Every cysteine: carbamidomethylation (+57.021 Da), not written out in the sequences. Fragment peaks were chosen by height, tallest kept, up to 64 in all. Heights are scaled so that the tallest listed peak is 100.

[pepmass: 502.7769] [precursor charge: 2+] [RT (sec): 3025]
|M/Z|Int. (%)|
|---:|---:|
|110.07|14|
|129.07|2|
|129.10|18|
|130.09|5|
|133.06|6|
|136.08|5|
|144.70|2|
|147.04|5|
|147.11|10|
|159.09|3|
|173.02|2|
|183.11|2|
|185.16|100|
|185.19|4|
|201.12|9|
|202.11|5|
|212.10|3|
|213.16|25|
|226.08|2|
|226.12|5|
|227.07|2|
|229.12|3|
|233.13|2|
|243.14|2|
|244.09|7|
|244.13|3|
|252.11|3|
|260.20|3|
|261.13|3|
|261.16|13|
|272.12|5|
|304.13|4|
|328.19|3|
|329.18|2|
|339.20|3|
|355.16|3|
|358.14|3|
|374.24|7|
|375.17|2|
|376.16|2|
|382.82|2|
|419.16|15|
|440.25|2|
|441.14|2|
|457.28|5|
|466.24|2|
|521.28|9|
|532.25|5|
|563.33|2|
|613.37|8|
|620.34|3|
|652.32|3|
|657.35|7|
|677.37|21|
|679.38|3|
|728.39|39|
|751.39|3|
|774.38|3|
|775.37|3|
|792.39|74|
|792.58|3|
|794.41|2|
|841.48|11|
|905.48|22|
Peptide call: VLDGVM[Oxidation]INK
Match confidence: 0.99
Close rivals: none
Modified residues: oxidation on M6 | Theoretical neutral mass: 1003.5372 Da | Bond coverage: 8 of 8 | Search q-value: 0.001 | Measured neutral mass: 1003.539 Da | Order not fixed by the main ion series: none
Fragment matches: [(147.11, "y1"), (261.16, "y2"), (374.24, "y3"), (521.28, "y4"), (620.34, "y5"), (677.37, "y6"), (792.39, "y7"), (905.48, "y8"), (213.16, "b2"), (328.19, "b3"), (129.10, "y1-18"), (130.09, "y1-17"), (244.13, "y2-17"), (457.28, "y4-64"), (613.37, "y6-64"), (728.39, "y7-64"), (774.38, "y7-18"), (775.37, "y7-17"), (841.48, "y8-64"), (185.16, "a2"), (201.12, "int(LD-28)"), (229.12, "int(LD)"), (233.13, "int(M[Oxidation]I-28)"), (261.13, "int(M[Oxidation]I)"), (272.12, "int(DGV)"), (304.13, "int(GVM[Oxidation])"), (419.16, "int(DGVM[Oxidation])")]

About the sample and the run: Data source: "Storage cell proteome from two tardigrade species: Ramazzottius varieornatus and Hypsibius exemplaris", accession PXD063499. The study covers Ramazzottius varieornatus and Hypsibius exemplaris. Conditions of this sample: material: storage cells; treatment: starved 48 h. Digestion enzyme: trypsin. Spectra were acquired by HCD fragmentation; the instrument was Orbitrap Exploris 480.